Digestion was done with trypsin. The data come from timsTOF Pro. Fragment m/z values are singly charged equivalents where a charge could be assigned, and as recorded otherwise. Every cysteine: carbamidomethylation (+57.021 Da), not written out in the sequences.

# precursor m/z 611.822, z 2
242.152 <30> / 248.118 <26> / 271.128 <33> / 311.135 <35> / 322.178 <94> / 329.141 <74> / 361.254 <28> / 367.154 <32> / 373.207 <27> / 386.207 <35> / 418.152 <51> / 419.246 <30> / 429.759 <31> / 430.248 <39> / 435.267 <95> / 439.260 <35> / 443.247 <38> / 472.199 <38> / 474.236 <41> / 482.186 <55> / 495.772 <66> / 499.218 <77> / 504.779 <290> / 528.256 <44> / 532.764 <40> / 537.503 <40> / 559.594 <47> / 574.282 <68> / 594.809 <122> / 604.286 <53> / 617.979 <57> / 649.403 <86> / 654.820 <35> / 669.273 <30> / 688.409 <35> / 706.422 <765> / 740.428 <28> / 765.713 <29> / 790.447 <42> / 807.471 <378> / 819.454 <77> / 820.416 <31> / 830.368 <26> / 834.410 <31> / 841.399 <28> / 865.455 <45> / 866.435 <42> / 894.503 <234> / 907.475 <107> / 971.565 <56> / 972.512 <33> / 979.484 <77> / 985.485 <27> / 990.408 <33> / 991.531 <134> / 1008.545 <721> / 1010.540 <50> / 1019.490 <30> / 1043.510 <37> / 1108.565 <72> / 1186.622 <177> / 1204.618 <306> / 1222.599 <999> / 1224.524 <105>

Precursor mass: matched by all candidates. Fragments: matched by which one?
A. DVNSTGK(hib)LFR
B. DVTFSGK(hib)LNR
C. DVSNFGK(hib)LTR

The answer is A, DVNSTGK(hib)LFR. Per candidate, the matched b and y ions number 8 for A, 2 for B and 5 for C.

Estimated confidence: very likely
Fragment assignments: 435.267: y3; 649.403: y4; 706.422: y5; 807.471: y6; 894.503: y7; 1008.545: y8; 504.779: y8^2+; 329.141: b3; 790.447: y6-NH3; 991.531: y8-NH3; 495.772: y8-H2O^2+; 311.135: b3-H2O; 499.218: b5-H2O; 373.207: TGK(hib) internal